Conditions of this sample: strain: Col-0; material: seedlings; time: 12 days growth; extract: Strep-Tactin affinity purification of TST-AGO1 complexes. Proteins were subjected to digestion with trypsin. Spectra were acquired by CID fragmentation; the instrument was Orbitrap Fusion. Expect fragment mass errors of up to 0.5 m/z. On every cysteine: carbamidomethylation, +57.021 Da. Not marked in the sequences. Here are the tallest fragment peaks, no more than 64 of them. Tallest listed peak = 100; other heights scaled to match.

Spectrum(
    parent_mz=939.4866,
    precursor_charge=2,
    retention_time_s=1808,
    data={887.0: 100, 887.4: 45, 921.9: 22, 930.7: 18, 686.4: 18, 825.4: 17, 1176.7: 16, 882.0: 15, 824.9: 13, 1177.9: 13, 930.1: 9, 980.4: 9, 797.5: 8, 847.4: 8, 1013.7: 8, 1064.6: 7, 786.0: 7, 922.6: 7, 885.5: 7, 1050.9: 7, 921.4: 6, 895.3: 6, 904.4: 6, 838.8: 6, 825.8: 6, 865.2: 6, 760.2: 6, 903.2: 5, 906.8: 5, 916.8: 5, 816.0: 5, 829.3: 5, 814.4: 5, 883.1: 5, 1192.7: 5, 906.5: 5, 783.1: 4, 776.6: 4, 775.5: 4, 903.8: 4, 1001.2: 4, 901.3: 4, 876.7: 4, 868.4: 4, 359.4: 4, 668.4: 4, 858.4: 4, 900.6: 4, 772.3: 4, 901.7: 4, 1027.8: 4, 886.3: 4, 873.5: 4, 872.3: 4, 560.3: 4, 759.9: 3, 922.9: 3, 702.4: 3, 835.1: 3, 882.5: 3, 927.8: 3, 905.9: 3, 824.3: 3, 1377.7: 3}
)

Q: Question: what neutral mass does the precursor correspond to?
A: 1876.959 Da; that is (m/z − 1.00728) times 2.

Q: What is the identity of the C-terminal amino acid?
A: R (arginine).

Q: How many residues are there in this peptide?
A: Number of residues: 17.

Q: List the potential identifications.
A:
#1 LAEGESDYKAKPTEAIR - 99%

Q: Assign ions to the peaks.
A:
y3 359.4
y6-H2O 668.4
y6 686.4
b7 702.4
y7-NH3 797.5
y7 814.4
y8-NH3 868.4
y8 885.5
parent-H2O^2+ 930.7
y9 1013.7
b10 1064.6
y10 1176.7
b11 1192.7

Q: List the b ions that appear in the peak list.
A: b7, b10 and b11.

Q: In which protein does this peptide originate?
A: Transducin/WD40 repeat-like superfamily protein (TWD40-2, F4KIH8), residues 67 to 83; it is shared, with other genes numbering 4.